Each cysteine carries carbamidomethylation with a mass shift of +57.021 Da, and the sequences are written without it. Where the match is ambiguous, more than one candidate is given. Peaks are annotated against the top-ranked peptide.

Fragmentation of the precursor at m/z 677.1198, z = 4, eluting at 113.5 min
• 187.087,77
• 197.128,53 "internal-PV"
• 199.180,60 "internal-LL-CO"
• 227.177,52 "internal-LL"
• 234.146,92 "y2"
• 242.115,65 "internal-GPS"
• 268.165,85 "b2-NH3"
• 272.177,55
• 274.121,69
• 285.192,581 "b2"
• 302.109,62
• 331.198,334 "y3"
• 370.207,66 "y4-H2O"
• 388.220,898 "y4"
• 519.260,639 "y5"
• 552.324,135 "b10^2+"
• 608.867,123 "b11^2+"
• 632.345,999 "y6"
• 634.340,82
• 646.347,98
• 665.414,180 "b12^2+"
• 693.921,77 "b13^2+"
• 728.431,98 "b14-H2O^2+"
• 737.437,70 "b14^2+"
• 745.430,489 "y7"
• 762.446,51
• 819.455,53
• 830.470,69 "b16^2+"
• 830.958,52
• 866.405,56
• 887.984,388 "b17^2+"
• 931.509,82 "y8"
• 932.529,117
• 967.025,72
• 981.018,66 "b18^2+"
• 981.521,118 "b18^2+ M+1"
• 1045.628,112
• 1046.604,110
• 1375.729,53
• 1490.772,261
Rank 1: K[Formyl]KPVALLMHGLLGSADDWLLMGPSK
Match probability: 40%
Could also be: [Formyl]-KKPVALLMHGLLGSADDWLLMGPSK [25%]; KK[Formyl]PVALLMHGLLGSADDWLLMGPSK [20%]
The site of the modification is ambiguous.
Source protein: Egg-specific protein (693022, Q17219); Protein positions: 232-256; Protein's organism: Bombyx mori

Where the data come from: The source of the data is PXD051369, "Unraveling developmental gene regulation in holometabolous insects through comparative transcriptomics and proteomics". The biological material was derived from Bombyx mori. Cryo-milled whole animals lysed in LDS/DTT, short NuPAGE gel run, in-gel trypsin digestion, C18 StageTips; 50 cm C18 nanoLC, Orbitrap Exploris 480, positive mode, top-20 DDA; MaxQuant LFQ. Recorded for this sample: material: whole animal; time: egg, freshly laid (white); stage: egg. The digesting enzyme was trypsin. For these measurements the instrument was Orbitrap Exploris 480 and fragmentation was done by HCD.